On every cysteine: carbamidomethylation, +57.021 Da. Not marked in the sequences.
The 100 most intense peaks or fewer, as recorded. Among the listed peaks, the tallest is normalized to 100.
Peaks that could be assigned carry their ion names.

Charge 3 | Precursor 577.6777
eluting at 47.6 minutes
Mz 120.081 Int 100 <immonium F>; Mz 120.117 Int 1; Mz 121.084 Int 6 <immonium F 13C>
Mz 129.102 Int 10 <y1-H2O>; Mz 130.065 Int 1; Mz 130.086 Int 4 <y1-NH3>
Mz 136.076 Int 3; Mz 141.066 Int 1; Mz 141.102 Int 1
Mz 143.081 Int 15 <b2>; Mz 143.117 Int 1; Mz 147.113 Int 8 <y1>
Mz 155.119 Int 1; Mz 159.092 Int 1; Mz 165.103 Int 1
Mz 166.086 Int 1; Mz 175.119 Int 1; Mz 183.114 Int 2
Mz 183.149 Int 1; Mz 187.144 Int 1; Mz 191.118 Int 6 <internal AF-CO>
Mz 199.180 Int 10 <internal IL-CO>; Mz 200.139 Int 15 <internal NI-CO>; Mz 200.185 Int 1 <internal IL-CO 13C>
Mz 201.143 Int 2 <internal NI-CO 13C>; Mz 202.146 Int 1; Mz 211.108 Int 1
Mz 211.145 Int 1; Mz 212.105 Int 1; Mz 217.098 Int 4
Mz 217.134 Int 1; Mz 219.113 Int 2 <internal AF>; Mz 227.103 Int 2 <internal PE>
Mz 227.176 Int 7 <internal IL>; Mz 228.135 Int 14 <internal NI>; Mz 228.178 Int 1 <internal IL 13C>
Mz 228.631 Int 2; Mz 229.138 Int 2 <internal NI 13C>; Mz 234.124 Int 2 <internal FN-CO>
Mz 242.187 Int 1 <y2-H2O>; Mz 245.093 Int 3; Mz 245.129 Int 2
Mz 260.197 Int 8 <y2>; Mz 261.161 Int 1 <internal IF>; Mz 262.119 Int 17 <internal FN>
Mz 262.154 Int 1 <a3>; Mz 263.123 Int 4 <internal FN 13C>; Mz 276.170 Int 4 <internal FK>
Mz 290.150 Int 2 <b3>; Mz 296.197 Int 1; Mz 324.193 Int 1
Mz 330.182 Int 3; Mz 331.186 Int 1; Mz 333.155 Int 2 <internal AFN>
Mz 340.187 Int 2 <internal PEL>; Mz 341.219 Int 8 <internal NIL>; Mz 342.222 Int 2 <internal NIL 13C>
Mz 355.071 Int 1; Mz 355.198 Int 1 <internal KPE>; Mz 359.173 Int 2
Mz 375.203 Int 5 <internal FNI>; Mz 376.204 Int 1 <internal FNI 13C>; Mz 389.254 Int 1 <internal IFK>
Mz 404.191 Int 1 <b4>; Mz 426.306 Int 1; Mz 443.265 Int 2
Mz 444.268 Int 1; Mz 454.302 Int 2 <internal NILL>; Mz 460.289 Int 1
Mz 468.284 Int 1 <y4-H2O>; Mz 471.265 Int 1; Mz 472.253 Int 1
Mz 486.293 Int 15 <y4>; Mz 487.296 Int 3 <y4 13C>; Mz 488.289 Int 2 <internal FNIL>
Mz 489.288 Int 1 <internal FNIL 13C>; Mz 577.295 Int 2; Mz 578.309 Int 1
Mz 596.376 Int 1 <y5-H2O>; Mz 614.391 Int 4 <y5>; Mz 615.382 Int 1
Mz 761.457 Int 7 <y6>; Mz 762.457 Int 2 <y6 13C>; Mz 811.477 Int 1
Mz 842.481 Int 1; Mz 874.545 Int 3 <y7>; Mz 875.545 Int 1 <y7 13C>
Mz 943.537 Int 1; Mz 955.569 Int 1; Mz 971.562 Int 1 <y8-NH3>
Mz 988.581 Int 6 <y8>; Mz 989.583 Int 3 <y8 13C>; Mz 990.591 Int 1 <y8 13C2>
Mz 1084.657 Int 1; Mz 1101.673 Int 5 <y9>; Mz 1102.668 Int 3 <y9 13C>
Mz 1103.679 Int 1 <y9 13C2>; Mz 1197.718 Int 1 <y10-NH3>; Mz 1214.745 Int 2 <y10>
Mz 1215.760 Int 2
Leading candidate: AAFNILLNIFKPELK, probability 99%
Formula: C84H135N19O20
Monoisotopic mass: 1730.0131 Da
Error: -1.0 ppm
Bond coverage: 12 of 14
Order not shown by the fragments: P12-E13

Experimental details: Digested with trypsin. The peptide ions were fragmented by HCD; the mass spectrometer was Q Exactive HF.